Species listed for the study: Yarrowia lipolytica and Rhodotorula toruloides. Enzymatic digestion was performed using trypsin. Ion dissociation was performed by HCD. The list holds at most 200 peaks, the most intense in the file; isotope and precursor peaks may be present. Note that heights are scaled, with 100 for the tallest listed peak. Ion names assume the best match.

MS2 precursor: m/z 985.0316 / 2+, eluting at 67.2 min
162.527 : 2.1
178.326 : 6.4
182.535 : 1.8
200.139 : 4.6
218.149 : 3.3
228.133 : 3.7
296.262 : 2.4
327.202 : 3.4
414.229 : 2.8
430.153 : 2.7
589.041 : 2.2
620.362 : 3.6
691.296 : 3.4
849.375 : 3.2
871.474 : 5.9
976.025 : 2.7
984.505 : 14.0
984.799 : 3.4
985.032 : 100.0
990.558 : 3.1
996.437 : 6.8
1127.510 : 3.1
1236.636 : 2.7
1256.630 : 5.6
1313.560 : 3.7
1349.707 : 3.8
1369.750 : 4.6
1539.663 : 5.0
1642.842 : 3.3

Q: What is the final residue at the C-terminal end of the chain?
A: K = lysine.

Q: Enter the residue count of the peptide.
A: 18 residues.

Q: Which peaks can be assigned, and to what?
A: a2 at 200.14, y2 at 218.15, b2 at 228.13, b3 at 327.20, b4 at 414.23, y6 at 620.36, y16^2+ at 871.47, parent-H2O^2+ at 976.03, parent^2+ at 985.03, y9 at 990.56, b11 at 1236.64, y11 at 1256.63, b12 at 1349.71, y12 at 1369.75, y15 at 1642.84

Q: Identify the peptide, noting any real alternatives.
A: NIVSSVLEHEQITTTVAK
How sure: very high